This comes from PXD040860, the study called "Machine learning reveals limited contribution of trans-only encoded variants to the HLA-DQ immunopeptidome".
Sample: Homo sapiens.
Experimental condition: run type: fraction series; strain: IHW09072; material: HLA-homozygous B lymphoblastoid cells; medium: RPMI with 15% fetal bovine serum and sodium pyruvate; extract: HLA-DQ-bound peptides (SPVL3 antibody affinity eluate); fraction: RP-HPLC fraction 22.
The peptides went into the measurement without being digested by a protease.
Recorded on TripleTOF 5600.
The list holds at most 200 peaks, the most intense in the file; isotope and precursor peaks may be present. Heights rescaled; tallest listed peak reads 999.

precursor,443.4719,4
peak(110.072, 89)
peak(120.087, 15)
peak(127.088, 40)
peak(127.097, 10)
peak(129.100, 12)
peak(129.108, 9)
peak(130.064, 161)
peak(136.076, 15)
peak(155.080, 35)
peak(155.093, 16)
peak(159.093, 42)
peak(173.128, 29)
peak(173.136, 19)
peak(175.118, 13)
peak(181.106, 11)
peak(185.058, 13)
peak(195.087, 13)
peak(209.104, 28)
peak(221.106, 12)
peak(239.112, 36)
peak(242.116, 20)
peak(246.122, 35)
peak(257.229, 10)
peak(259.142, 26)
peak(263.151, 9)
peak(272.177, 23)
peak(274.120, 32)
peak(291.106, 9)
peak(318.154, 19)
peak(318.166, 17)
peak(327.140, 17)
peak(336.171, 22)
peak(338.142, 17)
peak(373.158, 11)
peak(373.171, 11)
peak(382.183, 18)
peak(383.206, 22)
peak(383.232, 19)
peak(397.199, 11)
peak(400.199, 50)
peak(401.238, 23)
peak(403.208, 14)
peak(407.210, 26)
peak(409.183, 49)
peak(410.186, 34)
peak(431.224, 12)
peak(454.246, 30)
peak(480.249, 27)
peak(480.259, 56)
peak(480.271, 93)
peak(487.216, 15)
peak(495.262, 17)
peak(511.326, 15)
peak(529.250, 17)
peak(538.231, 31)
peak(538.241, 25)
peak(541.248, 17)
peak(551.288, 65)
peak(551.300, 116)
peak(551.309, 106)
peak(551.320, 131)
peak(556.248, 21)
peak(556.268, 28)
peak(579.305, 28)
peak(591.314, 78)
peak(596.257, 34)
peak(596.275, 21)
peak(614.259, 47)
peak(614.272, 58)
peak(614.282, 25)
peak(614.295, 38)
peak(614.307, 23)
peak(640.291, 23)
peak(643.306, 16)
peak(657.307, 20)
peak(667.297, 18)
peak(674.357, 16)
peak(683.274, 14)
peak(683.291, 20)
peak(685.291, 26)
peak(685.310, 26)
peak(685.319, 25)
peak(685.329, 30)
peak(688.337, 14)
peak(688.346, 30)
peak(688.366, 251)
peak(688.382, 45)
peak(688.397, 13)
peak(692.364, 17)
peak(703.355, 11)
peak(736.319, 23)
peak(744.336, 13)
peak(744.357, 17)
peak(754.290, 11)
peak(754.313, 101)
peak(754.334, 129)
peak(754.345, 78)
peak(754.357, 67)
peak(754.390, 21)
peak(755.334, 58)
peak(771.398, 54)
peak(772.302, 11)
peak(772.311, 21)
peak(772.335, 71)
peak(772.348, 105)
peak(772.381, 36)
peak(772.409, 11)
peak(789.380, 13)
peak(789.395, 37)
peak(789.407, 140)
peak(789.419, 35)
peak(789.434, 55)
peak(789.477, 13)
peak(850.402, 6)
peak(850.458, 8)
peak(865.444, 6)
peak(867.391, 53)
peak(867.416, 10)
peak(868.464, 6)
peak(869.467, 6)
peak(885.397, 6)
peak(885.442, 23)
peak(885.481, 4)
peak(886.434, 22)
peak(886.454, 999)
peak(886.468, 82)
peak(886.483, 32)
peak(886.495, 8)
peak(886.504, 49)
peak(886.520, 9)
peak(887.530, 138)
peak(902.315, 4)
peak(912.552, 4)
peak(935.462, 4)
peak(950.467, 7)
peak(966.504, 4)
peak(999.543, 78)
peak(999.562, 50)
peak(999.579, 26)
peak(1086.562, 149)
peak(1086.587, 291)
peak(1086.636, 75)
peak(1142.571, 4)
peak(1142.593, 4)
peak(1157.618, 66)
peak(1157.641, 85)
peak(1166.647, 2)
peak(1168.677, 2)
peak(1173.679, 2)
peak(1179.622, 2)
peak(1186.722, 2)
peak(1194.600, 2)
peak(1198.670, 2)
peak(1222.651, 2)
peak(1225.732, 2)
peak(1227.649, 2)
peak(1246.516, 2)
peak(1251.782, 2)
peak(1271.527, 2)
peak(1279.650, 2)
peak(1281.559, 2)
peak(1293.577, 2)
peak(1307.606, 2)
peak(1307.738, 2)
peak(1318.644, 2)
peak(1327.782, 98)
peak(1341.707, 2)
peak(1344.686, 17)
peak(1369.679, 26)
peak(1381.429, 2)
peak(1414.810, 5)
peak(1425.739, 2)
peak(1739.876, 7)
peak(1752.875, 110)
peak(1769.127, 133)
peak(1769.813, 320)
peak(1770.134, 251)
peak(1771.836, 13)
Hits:
#1 GPSWWASLPTHAAHRP: 0.99
Modified residues: none
Chemical formula: C82H115N25O20
Error: -9.3 ppm
Explained intensity: 25%
Backbone bonds with an ion: 11 of 15
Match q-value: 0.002
Species: Homo sapiens
Measured neutral mass: 1769.858 Da
Residues the ladder does not order: G1-P2, A13-H14, R15-P16
Assigned peaks: 1086.587 y10 | 688.366 y6 | 789.407 y7 | 754.334 b7-H2O | 551.309 y5 | 480.271 y4 | 110.072 Imm-H | 886.468 y8 | 999.543 y9 | 772.335 b7 | 1157.618 y11 | 614.272 b5 | 771.398 y7-H2O | 159.093 Imm-W | 127.088 a2 | 772.381 y7-NH3 | 155.080 b2 | 596.257 b5-H2O | 579.305 y11^2+ | 685.310 b6 | 272.177 y2 | 885.442 b8 | 336.171 y6-NH3^2+ | 242.116 b3 | 667.297 b6-H2O | 867.416 b8-H2O | 868.464 y8-H2O